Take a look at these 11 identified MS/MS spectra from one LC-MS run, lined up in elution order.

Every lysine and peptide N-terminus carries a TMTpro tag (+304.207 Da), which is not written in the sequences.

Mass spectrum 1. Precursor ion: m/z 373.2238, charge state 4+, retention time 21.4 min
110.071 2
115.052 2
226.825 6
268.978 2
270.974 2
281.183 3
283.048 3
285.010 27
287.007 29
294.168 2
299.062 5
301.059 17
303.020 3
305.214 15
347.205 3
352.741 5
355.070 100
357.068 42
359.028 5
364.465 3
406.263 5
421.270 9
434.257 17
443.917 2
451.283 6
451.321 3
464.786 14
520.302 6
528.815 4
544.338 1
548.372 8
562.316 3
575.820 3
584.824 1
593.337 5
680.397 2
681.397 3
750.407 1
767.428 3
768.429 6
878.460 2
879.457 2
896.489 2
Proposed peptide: EQSHRPK
Probability: 99%
Molecular formula: C52[13C]14H110N16[15N]4O18
Theoretical neutral mass: 1488.8658 Da
Share of listed intensity explained: 24%
Bonds covered: 6 of 6
Annotation:
* 110.071 = immonium H
* 281.183 = y4³⁺
* 305.214 = whole tag
* 352.741 = y3²⁺
* 406.263 = a1
* 421.270 = y4²⁺
* 434.257 = b1
* 451.321 = y1
* 464.786 = y5²⁺
* 520.302 = y6-NH3²⁺
* 528.815 = y6²⁺
* 548.372 = y2
* 562.316 = b2

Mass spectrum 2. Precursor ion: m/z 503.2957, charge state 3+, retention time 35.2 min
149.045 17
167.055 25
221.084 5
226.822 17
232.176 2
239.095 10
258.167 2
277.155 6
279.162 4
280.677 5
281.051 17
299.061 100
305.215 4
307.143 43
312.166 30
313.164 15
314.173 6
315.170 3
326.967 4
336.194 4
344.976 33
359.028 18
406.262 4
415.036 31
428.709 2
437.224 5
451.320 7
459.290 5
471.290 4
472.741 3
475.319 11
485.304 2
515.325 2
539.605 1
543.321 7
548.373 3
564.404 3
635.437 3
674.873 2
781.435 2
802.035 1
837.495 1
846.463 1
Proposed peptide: THQSDALK
Probability: 90%
Molecular formula: C53[13C]14H112N14[15N]4O20
Theoretical neutral mass: 1506.8651 Da
Share of listed intensity explained: 10%
Bonds covered: 6 of 7
Annotation:
* 305.215 = whole tag
* 336.194 = b3²⁺
* 406.262 = b1
* 428.709 = b5-NH3²⁺
* 437.224 = b5²⁺
* 451.320 = y1
* 472.741 = b6²⁺
* 515.325 = a2
* 543.321 = b2
* 564.404 = y2
* 635.437 = y3
* 837.495 = y5

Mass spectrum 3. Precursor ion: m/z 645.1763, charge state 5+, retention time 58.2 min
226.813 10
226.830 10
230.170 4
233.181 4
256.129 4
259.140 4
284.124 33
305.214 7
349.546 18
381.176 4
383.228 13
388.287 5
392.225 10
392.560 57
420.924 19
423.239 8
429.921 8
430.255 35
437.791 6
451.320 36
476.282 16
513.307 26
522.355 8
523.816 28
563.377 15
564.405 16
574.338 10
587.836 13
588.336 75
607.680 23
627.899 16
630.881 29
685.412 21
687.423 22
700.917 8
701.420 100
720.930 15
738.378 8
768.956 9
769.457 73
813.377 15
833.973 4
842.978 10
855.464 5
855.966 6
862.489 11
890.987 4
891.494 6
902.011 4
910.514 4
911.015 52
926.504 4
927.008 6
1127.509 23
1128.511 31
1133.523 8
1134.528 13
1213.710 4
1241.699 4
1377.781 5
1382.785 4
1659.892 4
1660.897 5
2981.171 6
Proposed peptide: HKGDELIPGEPADEKELK
Probability: 99%
Molecular formula: C119[13C]28H241N27[15N]8O43
Theoretical neutral mass: 3220.8450 Da
Share of listed intensity explained: 64%
Bonds covered: 14 of 17
Annotation:
* 284.124 = PGE internal
* 305.214 = whole tag
* 349.546 = b4³⁺
* 381.176 = PGEP internal
* 392.560 = b5³⁺
* 430.255 = b6³⁺
* 437.791 = b2²⁺
* 451.320 = y1
* 513.307 = y8³⁺
* 523.816 = b4²⁺
* 563.377 = y4²⁺
* 564.405 = y2
* 588.336 = b5²⁺
* 607.680 = y11³⁺
* 627.899 = y5²⁺
* 685.412 = y6²⁺
* 701.420 = b7²⁺
* 720.930 = y7²⁺
* 769.457 = y8²⁺
* 833.973 = y9²⁺
* 842.978 = b10²⁺
* 862.489 = y10²⁺
* 902.011 = y11-H2O²⁺
* 911.015 = y11²⁺

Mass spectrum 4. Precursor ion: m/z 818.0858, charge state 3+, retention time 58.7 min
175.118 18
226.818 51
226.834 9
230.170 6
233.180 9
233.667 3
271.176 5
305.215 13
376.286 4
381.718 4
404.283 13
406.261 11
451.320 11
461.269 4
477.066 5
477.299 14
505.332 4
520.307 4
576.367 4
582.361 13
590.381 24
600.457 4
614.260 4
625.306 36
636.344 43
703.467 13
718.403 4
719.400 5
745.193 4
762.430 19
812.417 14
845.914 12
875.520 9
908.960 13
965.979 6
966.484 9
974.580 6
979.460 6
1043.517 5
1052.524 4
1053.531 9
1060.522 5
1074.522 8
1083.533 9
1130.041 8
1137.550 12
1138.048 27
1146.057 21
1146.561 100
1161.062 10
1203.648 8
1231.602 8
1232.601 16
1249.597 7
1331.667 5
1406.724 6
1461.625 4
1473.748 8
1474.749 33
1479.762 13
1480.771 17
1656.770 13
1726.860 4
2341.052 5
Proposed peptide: GGTLELVNDNRNNDNYALR
Probability: 99%
Molecular formula: C96[13C]7H167N31[15N]2O36
Theoretical neutral mass: 2451.2427 Da
Share of listed intensity explained: 31%
Bonds covered: 9 of 18
Annotation:
* 175.118 = y1
* 271.176 = y2-NH3
* 305.215 = whole tag
* 520.307 = b3
* 625.306 = y10²⁺
* 636.344 = y5
* 762.430 = b5
* 812.417 = precursor-NH3³⁺
* 845.914 = y14²⁺
* 875.520 = b6
* 908.960 = b14²⁺
* 965.979 = b15²⁺
* 966.484 = b15²⁺ M+1
* 974.580 = b7
* 979.460 = y8
* 1074.522 = b17-NH3²⁺
* 1203.648 = b9
* 1231.602 = y10-H2O
* 1249.597 = y10
* 1461.625 = y12-NH3

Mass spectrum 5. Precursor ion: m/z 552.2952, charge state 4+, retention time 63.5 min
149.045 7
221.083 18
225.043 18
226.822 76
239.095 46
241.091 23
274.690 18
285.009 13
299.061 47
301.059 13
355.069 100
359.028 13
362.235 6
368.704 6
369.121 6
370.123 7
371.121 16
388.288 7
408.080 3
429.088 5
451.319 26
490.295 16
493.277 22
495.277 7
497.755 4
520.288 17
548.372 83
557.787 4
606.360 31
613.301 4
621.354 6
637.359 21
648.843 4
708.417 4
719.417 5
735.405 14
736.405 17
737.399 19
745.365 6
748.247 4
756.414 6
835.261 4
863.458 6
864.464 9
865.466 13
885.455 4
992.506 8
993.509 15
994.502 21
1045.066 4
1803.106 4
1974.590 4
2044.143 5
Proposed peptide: GQFVEVQGTAEHVPFTR
Probability: 90%
Molecular formula: C93[13C]7H153N25[15N]2O29
Theoretical neutral mass: 2205.1503 Da
Share of listed intensity explained: 11%
Bonds covered: 8 of 16
Annotation:
* 362.235 = b1
* 490.295 = b2
* 520.288 = y4
* 557.787 = y10²⁺
* 613.301 = y11-NH3²⁺
* 637.359 = b3
* 756.414 = y6
* 865.466 = b5
* 885.455 = y7

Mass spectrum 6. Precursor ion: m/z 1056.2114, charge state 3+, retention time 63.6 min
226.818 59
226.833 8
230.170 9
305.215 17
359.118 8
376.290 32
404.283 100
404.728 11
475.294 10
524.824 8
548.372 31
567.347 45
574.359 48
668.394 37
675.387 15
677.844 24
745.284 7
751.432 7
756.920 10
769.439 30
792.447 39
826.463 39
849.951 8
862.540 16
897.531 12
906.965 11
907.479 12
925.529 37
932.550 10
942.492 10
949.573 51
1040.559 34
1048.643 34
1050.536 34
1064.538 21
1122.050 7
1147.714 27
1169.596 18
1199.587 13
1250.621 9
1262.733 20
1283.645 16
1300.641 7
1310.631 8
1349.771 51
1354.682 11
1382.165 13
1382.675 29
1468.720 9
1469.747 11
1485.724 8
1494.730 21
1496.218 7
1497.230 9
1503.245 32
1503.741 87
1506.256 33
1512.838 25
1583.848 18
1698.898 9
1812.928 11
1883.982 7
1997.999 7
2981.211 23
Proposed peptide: VYTTGVDENANDAYSDVVSGTRPK
Probability: 99%
Molecular formula: C124[13C]14H218N32[15N]4O48
Theoretical neutral mass: 3165.6075 Da
Share of listed intensity explained: 71%
Bonds covered: 20 of 23
Annotation:
* 305.215 = whole tag
* 359.118 = DEN internal
* 376.290 = a1
* 404.283 = b1
* 475.294 = y6²⁺
* 524.824 = y7²⁺
* 548.372 = y2
* 567.347 = b2
* 574.359 = y8²⁺
* 668.394 = b3
* 675.387 = y10²⁺
* 751.432 = b4-H2O
* 756.920 = y11²⁺
* 769.439 = b4
* 792.447 = y12²⁺
* 826.463 = b5
* 849.951 = y13²⁺
* 862.540 = y5
* 897.531 = a6
* 906.965 = y14²⁺
* 925.529 = b6
* 932.550 = y6-NH3
* 942.492 = y15²⁺
* 949.573 = y6
* 1040.559 = b7
* 1048.643 = y7
* 1050.536 = precursor-NH3³⁺
* 1147.714 = y8
* 1169.596 = b8
* 1199.587 = y20²⁺
* 1262.733 = y9
* 1283.645 = b9
* 1300.641 = y22²⁺
* 1349.771 = y10
* 1354.682 = b10
* 1382.165 = y23²⁺
* 1382.675 = y23²⁺ M+1
* 1468.720 = b11
* 1512.838 = y11
* 1698.898 = y13
* 1812.928 = y14
* 1883.982 = y15
* 1997.999 = y16

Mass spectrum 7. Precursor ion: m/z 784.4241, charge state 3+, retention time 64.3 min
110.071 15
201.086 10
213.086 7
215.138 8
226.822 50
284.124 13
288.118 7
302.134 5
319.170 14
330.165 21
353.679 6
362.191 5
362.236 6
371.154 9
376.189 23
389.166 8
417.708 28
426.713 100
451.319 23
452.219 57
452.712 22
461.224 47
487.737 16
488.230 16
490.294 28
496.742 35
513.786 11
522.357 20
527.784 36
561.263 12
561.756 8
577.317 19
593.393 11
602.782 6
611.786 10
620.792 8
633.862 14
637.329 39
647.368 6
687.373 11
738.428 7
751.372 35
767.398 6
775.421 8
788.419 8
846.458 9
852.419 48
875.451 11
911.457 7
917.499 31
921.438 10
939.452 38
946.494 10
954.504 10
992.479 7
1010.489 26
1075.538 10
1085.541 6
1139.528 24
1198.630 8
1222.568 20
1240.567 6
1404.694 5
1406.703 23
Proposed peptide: INDGAAAHVLMSESEAK
Probability: 99%
Molecular formula: C88[13C]14H169N23[15N]4O33S
Theoretical neutral mass: 2350.2448 Da
Share of listed intensity explained: 18%
Bonds covered: 11 of 16
Annotation:
* 110.071 = immonium H
* 451.319 = y1
* 522.357 = y2
* 527.784 = b8²⁺
* 577.317 = b9²⁺
* 633.862 = b10²⁺
* 647.368 = b3
* 738.428 = y4
* 775.421 = b5
* 846.458 = b6
* 917.499 = b7
* 954.504 = y6
* 1085.541 = y7
* 1198.630 = y8

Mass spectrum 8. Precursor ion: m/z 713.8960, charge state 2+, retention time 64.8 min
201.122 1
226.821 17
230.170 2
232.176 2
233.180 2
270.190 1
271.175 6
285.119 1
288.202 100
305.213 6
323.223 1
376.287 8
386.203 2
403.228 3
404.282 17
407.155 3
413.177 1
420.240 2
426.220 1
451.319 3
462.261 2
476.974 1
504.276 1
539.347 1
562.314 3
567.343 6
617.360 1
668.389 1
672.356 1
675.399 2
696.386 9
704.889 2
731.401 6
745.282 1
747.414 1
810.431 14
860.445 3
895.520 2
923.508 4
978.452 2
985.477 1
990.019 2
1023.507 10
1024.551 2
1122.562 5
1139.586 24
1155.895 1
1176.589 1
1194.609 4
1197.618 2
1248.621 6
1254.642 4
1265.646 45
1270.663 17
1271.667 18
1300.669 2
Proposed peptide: VYENLTDIR
Probability: 99%
Molecular formula: C57[13C]7H104N14[15N]2O20
Theoretical neutral mass: 1425.7788 Da
Share of listed intensity explained: 62%
Bonds covered: 7 of 8
Annotation:
* 270.190 = y2-H2O
* 271.175 = y2-NH3
* 288.202 = y2
* 305.213 = whole tag
* 376.287 = a1
* 386.203 = y3-NH3
* 403.228 = y3
* 404.282 = b1
* 407.155 = YEN internal
* 504.276 = y4
* 539.347 = a2
* 567.343 = b2
* 617.360 = y5
* 668.389 = a3
* 696.386 = b3
* 704.889 = precursor-H2O²⁺
* 731.401 = y6
* 810.431 = b4
* 860.445 = y7
* 895.520 = a5
* 923.508 = b5
* 1023.507 = y8
* 1024.551 = b6
* 1122.562 = b7-NH3
* 1139.586 = b7

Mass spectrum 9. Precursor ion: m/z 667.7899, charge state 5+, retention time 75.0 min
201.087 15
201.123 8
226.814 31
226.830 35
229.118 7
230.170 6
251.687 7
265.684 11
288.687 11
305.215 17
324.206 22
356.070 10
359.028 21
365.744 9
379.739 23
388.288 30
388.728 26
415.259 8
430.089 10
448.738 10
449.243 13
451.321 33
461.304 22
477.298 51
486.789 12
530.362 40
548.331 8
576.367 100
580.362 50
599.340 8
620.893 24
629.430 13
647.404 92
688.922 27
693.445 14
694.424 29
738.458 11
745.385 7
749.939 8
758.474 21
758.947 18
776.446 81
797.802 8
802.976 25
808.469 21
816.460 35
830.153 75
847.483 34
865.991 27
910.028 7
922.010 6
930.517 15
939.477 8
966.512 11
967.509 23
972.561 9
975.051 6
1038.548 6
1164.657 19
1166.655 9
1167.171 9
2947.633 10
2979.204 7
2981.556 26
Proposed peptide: TAVAEAPKVEVDEFKDLEK
Probability: 99%
Molecular formula: C126[13C]28H252N26[15N]8O45
Theoretical neutral mass: 3333.9178 Da
Share of listed intensity explained: 66%
Bonds covered: 17 of 18
Annotation:
* 201.087 = AE internal
* 201.123 = VE-CO internal
* 229.118 = VE internal
* 305.215 = whole tag
* 451.321 = y1
* 477.298 = b2
* 530.362 = PK internal
* 576.367 = b3
* 580.362 = y2
* 620.893 = y5²⁺
* 629.430 = PKV internal
* 647.404 = b4
* 688.922 = b8²⁺
* 693.445 = y3
* 694.424 = y6²⁺
* 738.458 = b9²⁺
* 749.939 = y7-H2O²⁺
* 758.474 = PKVE internal
* 758.947 = y7²⁺
* 776.446 = b5
* 797.802 = y12³⁺
* 802.976 = b10²⁺
* 808.469 = y4
* 816.460 = y8²⁺
* 830.153 = y13³⁺
* 847.483 = b6
* 865.991 = y9²⁺
* 910.028 = b12²⁺
* 922.010 = y10-NH3²⁺
* 930.517 = y10²⁺
* 972.561 = PKVEVD internal

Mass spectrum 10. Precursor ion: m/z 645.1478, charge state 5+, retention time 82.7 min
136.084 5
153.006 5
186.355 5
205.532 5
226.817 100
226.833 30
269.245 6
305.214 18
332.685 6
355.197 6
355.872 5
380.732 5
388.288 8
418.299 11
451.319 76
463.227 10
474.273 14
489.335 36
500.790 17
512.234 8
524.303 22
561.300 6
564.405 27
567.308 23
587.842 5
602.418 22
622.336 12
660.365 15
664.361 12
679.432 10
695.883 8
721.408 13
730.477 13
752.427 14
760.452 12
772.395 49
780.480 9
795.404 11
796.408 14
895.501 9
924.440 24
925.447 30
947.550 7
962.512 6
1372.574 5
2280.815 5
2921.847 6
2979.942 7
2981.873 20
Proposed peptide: LALQSNSLEDVEDLAKDPNSIEGR
Probability: 90%
Molecular formula: C125[13C]14H231N33[15N]4O49
Theoretical neutral mass: 3220.7072 Da
Share of listed intensity explained: 24%
Bonds covered: 9 of 23
Annotation:
* 305.214 = whole tag
* 418.299 = b1
* 489.335 = b2
* 561.300 = y5
* 602.418 = b3
* 660.365 = y9²⁺
* 695.883 = y10²⁺
* 730.477 = b4
* 752.427 = y11²⁺
* 772.395 = y7
Further peaks fit a co-eluting peptide: FDPMEIDTDIK/3 at m/z 644.68, with y1 451.319, y2 564.405, b2 567.308, b3 664.361, y3 679.432, y4 780.480, b4 795.404, y5 895.501, b5 924.440

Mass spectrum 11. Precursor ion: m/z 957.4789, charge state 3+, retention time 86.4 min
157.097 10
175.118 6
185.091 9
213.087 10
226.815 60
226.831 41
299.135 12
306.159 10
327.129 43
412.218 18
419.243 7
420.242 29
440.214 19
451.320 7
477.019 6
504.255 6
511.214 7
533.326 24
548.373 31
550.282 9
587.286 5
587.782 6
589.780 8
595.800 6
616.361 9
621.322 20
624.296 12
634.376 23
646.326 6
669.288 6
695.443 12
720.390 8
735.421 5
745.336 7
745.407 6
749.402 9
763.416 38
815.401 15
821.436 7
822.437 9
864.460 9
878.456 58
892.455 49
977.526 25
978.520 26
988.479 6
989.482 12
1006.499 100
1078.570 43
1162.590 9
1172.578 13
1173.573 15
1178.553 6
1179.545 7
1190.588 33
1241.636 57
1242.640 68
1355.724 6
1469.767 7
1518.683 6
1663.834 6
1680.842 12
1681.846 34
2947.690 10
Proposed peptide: DITEENPSPDNIYTVGTVAMIMR
Probability: 99%
Molecular formula: C117[13C]7H201N29[15N]2O42S2
Theoretical neutral mass: 2869.4162 Da
Share of listed intensity explained: 70%
Bonds covered: 18 of 22
Annotation:
* 157.097 = VG internal
* 175.118 = y1
* 185.091 = PS internal
* 213.087 = PD internal
* 299.135 = NPS internal
* 306.159 = y2
* 327.129 = PDN internal
* 419.243 = y3
* 420.242 = b1
* 440.214 = PDNI internal
* 511.214 = PSPDN internal
* 533.326 = b2
* 550.282 = y4
* 616.361 = b3-H2O
* 621.322 = y5
* 624.296 = PSPDNI internal
* 634.376 = b3
* 720.390 = y6
* 735.421 = a4
* 745.407 = b4-H2O
* 763.416 = b4
* 821.436 = y7
* 864.460 = a5
* 878.456 = y8
* 892.455 = b5
* 977.526 = y9
* 988.479 = b6-H2O
* 989.482 = b6-NH3
* 1006.499 = b6
* 1078.570 = y10
* 1162.590 = a8
* 1172.578 = b8-H2O
* 1173.573 = b8-H2O M+1
* 1190.588 = b8
* 1241.636 = y11
* 1242.640 = y11 M+1
* 1663.834 = y15-NH3
* 1680.842 = y15

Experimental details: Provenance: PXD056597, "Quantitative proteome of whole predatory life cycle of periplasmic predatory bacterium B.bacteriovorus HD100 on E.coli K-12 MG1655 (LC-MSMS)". The biological source of the sample is Bdellovibrio bacteriovorus HD100. Proteins were subjected to digestion with trypsin. Run on Orbitrap Fusion Lumos.